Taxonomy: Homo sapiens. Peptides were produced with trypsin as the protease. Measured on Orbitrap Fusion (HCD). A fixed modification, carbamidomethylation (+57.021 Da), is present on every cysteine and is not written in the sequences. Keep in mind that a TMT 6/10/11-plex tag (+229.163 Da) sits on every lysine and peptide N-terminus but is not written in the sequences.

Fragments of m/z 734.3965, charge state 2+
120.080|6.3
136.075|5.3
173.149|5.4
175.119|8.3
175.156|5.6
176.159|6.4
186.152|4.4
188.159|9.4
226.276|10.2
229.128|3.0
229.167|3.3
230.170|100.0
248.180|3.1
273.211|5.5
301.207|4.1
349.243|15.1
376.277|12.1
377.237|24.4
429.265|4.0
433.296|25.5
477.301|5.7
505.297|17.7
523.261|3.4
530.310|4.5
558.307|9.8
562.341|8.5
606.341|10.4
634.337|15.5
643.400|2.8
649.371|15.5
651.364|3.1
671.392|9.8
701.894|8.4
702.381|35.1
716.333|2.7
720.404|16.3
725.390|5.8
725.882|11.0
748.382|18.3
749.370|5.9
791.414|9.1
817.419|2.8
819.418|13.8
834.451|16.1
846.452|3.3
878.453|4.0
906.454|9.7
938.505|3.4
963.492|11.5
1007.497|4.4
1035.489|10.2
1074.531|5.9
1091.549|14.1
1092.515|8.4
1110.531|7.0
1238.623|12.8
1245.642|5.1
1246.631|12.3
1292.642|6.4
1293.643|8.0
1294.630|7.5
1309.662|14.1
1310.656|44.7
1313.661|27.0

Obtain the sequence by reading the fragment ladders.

Converting the precursor at m/z 734.3965 (2+) to neutral mass gives 1466.778 Da.

y series, read from the C-terminus, starting from water plus a proton (19.018):
y1 376.277: +357.259 = K(+229.16)
y2 433.296: +57.019 = G
y3 562.341: +129.045 = E
y4 649.371: +87.030 = S
y5 720.404: +71.033 = A
y6 834.451: +114.047 = N
y7 963.492: +129.041 = E
y8 1091.549: +128.057 = Q
Step from the last y ion to MH+: 376.24 = F with the terminal +229.16

b series, N-terminal end first, starting from the mass of a proton (1.007):
b1 377.237: +376.230 = F with the terminal +229.16
b2 505.297: +128.060 = Q
b3 634.337: +129.040 = E
b4 748.382: +114.045 = N
b5 819.418: +71.036 = A
b6 906.454: +87.036 = S
b7 1035.489: +129.035 = E
b8 1092.515: +57.026 = G
Step from the last b ion to MH+ less water: 357.26 = K(+229.16)

Matched peptide: FQENASEGK. Calculated mass: 1466.777 Da.

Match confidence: 0.99
What each peak is:
mz,ion
120.080,imm(F)
230.170,tag ion
349.243,a1+
376.277,y1+
377.237,b1+
433.296,y2+
477.301,a2+
505.297,b2+
562.341,y3+
606.341,a3+
634.337,b3+
649.371,y4+
720.404,y5+
725.390,prec-H2O++
725.882,prec-NH3++
748.382,b4+
817.419,y6-NH3+
819.418,b5+
834.451,y6+
878.453,a6+
906.454,b6+
963.492,y7+
1007.497,a7+
1035.489,b7+
1074.531,y8-NH3+
1091.549,y8+
1092.515,b8+